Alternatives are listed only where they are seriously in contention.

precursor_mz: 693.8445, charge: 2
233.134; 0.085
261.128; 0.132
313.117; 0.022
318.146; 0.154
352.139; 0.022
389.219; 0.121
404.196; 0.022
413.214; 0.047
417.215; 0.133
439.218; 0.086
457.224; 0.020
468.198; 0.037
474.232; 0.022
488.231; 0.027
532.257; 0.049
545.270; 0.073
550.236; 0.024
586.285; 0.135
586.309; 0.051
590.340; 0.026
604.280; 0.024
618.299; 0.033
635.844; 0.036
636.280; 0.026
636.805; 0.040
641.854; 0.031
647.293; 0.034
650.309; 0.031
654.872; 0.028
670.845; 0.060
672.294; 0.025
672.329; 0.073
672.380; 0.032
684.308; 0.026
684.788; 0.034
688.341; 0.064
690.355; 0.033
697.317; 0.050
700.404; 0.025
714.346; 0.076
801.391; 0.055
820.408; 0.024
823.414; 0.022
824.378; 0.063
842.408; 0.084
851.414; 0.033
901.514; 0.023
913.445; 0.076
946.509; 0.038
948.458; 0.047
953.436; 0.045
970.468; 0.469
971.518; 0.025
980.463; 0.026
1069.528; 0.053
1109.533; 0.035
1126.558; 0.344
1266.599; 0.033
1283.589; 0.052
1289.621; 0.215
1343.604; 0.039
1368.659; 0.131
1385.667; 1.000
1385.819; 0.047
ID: PYGVGAQQFYEK
Confidence in the match: 99%
Modifications: none; Elemental formula: C65H91N15O19; Bond coverage: 9 of 11; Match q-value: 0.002; Order taken from the database: Y10-K12
Peaks accounted for: 439.22 y3, 586.29 y4, 714.35 y5, 842.41 y6, 913.45 y7, 457.22 y7^2, 970.47 y8, 1069.53 y9, 1126.56 y10, 1289.62 y11, 261.13 b2, 318.15 b3, 417.22 b4, 474.23 b5, 545.27 b6, 801.39 b8, 948.46 b9, 697.32 y5-NH3, 953.44 y8-NH3, 1109.53 y10-NH3, 636.81 y11-NH3^2, 389.22 a4, 404.20 internal QQF

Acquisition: Protein digestion was performed with trypsin. What were the spectra measured on? timsTOF Pro.